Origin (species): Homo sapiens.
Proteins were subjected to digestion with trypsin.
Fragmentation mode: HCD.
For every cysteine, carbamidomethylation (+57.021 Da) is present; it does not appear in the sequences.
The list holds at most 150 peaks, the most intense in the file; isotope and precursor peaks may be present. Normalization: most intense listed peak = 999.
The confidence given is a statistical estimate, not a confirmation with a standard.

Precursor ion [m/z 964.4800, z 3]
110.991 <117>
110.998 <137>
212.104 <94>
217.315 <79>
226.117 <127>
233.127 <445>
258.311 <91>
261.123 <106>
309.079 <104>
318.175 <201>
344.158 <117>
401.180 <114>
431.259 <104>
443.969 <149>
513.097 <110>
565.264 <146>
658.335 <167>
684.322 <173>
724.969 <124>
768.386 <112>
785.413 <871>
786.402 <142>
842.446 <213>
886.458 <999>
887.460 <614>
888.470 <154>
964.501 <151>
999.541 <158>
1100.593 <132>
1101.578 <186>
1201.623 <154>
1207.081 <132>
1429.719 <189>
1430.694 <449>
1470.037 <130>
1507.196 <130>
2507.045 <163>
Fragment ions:
- y3 +NGK, 318.175
- y4 +I, 431.259
- y7 +PQE, 785.413
- y8 +T, 886.458
- y9 +I, 999.541
- y10 +T, 1100.593
- y11 +T, 1201.623
- y7-NH3, 768.386
- internal NP, 212.104
- internal PQ, 226.117
- internal PY-CO, 233.127
- internal PY, 261.123
- y8 iso1, 887.460
- y8 iso2, 888.470
Best candidate: IVQTYHVNMAGTNPYTTITPQEINGK via the M+1 peak (75%); or IVQ[+0.9840]TYHVNMAGTNPYTTITPQEINGK (10%); or other (15%)
Source protein: Alpha-actinin-1 (ACTN1, P12814)
Taxon: Homo sapiens